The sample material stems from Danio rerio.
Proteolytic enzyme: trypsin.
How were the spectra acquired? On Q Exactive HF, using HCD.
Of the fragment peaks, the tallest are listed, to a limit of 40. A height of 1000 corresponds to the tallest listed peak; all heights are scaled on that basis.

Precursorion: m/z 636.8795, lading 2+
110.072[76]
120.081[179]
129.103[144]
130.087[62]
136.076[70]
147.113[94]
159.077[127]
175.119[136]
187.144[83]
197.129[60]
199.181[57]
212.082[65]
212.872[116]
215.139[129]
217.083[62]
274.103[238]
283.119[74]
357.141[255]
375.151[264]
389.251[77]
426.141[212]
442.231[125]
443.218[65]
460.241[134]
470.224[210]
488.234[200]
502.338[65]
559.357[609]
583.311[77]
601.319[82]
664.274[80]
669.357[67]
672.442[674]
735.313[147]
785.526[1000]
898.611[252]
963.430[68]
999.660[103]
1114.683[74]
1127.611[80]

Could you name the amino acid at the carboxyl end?
R, that is, arginine.

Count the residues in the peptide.
The peptide has 12 residues.

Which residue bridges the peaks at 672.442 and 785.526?
Spacing 113.084 -> leucine or isoleucine (L/I), residue mass 113.084.

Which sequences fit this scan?
TGDTIIIGLLTR (99%)

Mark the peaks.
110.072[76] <?>
120.081[179] <?>
129.103[144] <?>
130.087[62] <?>
136.076[70] <?>
147.113[94] <?>
159.077[127] <b2>
175.119[136] <y1>
187.144[83] <internal TI-CO>
197.129[60] <internal TI-H2O>
199.181[57] <?>
212.082[65] <?>
212.872[116] <?>
215.139[129] <internal TI>
217.083[62] <internal DT>
274.103[238] <b3>
283.119[74] <?>
357.141[255] <b4-H2O>
375.151[264] <b4>
389.251[77] <y3>
426.141[212] <?>
442.231[125] <?>
443.218[65] <?>
460.241[134] <a5>
470.224[210] <b5-H2O>
488.234[200] <b5>
502.338[65] <y4>
559.357[609] <y5>
583.311[77] <b6-H2O>
601.319[82] <b6>
664.274[80] <?>
669.357[67] <?>
672.442[674] <y6>
735.313[147] <?>
785.526[1000] <y7>
898.611[252] <y8>
963.430[68] <?>
999.660[103] <y9>
1114.683[74] <y10>
1127.611[80] <?>

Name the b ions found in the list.
b2, b3, b4, b5 and b6.

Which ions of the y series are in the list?
y1, y3, y4, y5, y6, y7, y8, y9 and y10.

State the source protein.
Apolipoprotein B-100 (apobb.2, A0A8M1RMK1), residues 1073 to 1084.